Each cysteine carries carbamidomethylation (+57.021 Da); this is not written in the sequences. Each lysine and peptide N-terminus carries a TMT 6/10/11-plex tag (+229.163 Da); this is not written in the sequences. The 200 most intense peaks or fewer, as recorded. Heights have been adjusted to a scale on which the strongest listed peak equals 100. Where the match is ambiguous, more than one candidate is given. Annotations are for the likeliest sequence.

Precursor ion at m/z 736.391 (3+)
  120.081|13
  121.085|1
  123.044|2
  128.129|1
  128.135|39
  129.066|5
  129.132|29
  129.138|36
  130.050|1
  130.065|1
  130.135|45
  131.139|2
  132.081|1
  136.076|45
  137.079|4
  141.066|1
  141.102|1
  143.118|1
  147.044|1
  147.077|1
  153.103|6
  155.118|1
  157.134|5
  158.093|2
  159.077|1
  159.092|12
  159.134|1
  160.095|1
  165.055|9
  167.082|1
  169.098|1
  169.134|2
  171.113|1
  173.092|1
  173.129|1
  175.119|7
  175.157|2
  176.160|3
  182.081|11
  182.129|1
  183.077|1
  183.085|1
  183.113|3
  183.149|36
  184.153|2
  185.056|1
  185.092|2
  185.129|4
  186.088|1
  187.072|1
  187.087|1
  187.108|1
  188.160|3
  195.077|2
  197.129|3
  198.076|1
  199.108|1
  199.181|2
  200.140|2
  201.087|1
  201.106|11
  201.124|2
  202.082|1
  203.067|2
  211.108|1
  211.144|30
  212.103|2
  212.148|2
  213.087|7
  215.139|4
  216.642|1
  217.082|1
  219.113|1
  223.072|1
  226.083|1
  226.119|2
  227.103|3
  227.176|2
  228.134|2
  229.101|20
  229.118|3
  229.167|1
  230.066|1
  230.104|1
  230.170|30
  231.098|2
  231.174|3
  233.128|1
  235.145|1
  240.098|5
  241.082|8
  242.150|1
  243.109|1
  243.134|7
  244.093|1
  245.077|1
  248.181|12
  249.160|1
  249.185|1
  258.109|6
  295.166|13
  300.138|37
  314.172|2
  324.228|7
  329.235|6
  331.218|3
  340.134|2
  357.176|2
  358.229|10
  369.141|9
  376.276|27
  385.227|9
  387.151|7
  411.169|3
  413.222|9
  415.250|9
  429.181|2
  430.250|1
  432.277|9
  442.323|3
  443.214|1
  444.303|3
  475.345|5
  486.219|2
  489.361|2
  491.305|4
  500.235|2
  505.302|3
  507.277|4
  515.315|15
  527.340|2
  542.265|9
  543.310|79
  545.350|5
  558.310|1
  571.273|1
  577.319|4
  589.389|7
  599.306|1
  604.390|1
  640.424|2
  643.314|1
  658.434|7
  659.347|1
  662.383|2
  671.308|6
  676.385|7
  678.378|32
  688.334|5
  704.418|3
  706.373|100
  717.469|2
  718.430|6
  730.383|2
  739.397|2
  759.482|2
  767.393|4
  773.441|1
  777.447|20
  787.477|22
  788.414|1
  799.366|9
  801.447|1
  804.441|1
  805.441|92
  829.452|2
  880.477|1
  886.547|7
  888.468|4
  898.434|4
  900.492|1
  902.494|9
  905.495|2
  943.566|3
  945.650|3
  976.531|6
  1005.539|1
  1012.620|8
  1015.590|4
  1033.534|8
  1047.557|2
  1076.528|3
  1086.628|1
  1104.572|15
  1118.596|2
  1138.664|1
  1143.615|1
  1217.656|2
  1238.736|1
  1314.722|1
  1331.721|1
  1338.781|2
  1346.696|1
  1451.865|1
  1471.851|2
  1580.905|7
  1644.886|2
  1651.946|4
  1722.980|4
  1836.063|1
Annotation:
reporter	128.129
reporter	128.135
reporter	129.132
reporter	129.138
reporter	130.135
reporter	131.139
immonium Y	136.076
immonium Y 13C	137.079
y1	182.081
y1 13C	183.085
intact tag	230.170
intact tag 13C	231.174
y2	295.166
int PMA	300.138
int AIE	314.172
int PII	324.228
int EQV	357.176
b1	358.229
int EEQ-H2O	369.141
int EEQ	387.151
int PMAI	413.222
b2	415.250
int AIEE	443.214
int EEQV	486.219
int IEEQ	500.235
y4	505.302
a3	515.315
int PMAIE	542.265
b3	543.310
int PMAIEE	671.308
a4	678.378
b4	706.373
precursor-H2O+++	730.383
a5	777.447
b5-NH3	788.414
b5	805.441
b6	902.494
a7	1005.539
b7	1033.534
b8	1104.572
b9	1217.656
b10	1346.696
ID: QGQYVPMAIEEQVPIIY
Estimated confidence: 99%
Other contenders: none
Modifications: only the fixed ones | Calculated mass: 2206.1547 Da | Explained intensity: 57% | Backbone bonds with an ion: 13 of 16 | Observed mass: 2206.151 Da | Peptide ends: one end was not made by the enzyme | Residues the ladder does not order: E11-V13, P14-I15

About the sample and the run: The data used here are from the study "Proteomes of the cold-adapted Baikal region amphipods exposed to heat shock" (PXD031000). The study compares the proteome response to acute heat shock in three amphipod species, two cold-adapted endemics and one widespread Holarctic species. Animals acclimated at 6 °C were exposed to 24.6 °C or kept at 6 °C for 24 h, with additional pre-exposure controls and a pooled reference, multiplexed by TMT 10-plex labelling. Recorded for this sample: organism: Eulimnogammarus verrucosus; material: whole body; mixed conditions: heat shock (24.6 °C, 24 h), control 6 °C before and after exposition, pooled reference. Digestion was done with trypsin. Instrument = Q Exactive. Fragments with a clear isotope pattern were recalculated as singly charged ions.